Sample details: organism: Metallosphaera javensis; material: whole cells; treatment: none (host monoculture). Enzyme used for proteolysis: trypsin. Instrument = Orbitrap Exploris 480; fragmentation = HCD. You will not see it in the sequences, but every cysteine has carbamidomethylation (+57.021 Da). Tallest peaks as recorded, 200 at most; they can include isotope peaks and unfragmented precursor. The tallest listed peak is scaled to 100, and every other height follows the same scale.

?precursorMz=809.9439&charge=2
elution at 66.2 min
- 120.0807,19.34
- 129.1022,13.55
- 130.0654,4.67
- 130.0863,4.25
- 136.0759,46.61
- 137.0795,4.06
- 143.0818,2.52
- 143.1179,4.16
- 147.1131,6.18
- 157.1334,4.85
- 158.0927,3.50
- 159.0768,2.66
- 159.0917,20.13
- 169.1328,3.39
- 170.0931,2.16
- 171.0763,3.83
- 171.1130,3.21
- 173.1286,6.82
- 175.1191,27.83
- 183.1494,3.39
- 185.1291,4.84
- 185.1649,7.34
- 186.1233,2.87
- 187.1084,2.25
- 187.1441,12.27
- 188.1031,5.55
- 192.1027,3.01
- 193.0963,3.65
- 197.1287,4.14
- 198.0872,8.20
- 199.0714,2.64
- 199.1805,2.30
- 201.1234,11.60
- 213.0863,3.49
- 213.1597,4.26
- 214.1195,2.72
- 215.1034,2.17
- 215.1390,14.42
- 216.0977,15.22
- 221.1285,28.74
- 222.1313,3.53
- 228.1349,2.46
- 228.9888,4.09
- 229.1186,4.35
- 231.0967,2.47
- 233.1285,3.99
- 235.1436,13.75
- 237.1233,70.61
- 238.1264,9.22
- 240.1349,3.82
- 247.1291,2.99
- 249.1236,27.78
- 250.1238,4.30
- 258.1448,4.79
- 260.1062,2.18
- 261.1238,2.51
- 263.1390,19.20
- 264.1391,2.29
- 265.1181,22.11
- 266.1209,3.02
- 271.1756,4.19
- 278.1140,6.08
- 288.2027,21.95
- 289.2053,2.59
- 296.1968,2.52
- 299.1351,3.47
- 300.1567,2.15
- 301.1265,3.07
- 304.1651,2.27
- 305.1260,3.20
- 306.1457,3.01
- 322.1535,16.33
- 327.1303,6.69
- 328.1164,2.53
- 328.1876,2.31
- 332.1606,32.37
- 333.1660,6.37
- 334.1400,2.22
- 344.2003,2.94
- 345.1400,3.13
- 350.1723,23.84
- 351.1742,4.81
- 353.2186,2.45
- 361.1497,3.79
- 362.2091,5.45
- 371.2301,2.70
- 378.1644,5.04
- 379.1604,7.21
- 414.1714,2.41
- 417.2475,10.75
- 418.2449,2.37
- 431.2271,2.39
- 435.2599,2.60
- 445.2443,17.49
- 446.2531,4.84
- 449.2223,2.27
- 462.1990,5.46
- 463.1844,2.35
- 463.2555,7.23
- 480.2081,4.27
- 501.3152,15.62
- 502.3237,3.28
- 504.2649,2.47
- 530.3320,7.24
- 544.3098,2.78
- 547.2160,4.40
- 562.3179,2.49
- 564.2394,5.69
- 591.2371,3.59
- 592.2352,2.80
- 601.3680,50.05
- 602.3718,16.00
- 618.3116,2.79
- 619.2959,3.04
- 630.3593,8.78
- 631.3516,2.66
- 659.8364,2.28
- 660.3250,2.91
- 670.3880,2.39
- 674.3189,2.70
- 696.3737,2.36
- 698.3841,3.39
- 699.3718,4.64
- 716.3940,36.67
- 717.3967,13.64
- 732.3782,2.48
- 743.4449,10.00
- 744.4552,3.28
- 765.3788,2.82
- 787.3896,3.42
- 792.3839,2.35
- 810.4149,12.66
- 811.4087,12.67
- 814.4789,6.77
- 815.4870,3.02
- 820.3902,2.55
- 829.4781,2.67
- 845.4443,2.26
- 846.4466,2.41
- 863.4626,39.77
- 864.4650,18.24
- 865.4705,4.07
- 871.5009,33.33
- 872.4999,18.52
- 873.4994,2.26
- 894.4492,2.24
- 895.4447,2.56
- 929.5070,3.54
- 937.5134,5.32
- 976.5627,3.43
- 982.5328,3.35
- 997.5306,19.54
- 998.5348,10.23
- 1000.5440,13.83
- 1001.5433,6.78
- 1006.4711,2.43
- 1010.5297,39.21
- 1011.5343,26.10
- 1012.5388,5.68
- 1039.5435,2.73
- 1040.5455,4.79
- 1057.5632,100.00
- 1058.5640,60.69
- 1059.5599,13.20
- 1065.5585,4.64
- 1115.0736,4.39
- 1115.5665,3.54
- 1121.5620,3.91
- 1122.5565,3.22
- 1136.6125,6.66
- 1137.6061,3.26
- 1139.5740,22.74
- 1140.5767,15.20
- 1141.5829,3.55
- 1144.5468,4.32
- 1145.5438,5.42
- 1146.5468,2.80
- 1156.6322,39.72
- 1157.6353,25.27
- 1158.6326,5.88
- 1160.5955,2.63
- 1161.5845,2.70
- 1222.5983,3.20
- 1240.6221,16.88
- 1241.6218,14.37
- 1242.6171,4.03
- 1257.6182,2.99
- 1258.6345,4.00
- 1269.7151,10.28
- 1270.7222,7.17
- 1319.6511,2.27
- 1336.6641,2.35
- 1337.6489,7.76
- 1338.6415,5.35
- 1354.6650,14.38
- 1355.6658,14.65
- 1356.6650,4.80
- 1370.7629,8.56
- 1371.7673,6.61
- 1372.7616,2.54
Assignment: TFTLVGEGALEGGVIR
Assignment confidence: 0.99
PTMs: none | Calculated mass: 1617.8726 Da | Mass error: +0.4 ppm | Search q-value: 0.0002 | Observed mass: 1617.873 Da | Residues whose order the peaks leave open: T1-F2, G12-V14
Peak identities: y1 175.1191, y2 288.2027, y5 501.3152, y6 630.3593, y7 743.4449, y8 814.4789, y9 871.5009, y10 1000.5440, y11 1057.5632, y12 1156.6322, y13 1269.7151, y14 1370.7629, b2 249.1236, b3 350.1723, b4 463.2555, y1-NH3 158.0927, y2-NH3 271.1756, y10-H2O 982.5328, y11-NH3 1040.5455, b3-H2O 332.1606, b4-H2O 445.2443, b5-H2O 544.3098, a2 221.1285, a4 435.2599, int GGV 214.1195, int LEG 300.1567, int FTL 362.2091, int TLVG 371.2301, imm F 120.0807, a2 13C 222.1313, y2 13C 289.2053, b3-H2O 13C 333.1660, b3 13C 351.1742, y7 13C 744.4552, y8 13C 815.4870, y9 13C 872.4999, y9 13C2 873.4994, y10 13C 1001.5433, y11 13C 1058.5640, y11 13C2 1059.5599, y12 13C 1157.6353, y12 13C2 1158.6326, y13 13C 1270.7222, y14 13C 1371.7673, y14 13C2 1372.7616